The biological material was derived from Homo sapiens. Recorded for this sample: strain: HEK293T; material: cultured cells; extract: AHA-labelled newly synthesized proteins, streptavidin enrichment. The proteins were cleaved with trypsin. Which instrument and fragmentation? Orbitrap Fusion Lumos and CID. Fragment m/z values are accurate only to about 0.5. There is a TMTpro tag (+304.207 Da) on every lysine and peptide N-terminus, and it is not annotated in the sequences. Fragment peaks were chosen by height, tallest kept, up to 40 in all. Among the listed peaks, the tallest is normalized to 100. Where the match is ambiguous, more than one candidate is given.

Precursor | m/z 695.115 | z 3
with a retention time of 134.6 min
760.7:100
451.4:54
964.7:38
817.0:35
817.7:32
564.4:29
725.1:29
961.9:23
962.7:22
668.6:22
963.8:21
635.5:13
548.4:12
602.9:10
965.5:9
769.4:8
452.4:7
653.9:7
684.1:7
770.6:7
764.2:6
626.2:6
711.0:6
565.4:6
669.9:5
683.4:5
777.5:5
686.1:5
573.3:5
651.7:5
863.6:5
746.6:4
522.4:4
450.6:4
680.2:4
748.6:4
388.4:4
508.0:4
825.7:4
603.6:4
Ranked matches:
1. HLGVILPAVMLALK (probable)
Modifications: only the fixed ones
Calculated mass: 2082.3248 Da
Intensity explained: 53%
Cleavages seen: 5 of 13
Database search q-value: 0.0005
Observed mass: 2082.323 Da
Order not fixed by the main ion series: H1-V9
Fragment annotation: [(451.4, "y(1)"), (564.4, "y(2)"), (635.5, "y(3)"), (748.6, "y(4)"), (602.9, "b(9)++"), (668.6, "b(10)++"), (725.1, "b(11)++"), (760.7, "b(12)++"), (817.0, "b(13)++"), (452.4, "y(1) iso1"), (565.4, "y(2) iso1")]